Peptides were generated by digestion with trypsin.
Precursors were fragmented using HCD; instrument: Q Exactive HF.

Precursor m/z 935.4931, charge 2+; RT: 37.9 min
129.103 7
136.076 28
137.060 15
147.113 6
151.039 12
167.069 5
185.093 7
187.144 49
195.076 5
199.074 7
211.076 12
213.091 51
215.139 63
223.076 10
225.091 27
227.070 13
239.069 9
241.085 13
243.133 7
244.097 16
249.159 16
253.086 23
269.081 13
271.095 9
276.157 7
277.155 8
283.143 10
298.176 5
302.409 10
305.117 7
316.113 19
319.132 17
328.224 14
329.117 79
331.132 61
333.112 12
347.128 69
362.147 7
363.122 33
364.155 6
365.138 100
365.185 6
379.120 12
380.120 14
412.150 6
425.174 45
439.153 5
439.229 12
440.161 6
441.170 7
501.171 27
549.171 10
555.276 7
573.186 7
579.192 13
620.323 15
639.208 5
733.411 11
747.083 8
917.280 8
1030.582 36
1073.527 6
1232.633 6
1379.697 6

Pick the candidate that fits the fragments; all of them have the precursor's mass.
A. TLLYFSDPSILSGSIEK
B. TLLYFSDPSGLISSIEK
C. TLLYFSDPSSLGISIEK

TLLYFSDPSILSGSIEK, choice A. b and y ions with a match: 9 for A, 7 for B and 7 for C.

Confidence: confident
Annotated peaks:
129.103: y1-H2O
136.076: imm(Y)
147.113: y1
187.144: a2
215.139: b2
276.157: y2
298.176: internal PSI
328.224: b3
620.323: y6
733.411: y7
1030.582: y10
1232.633: y12
1379.697: y13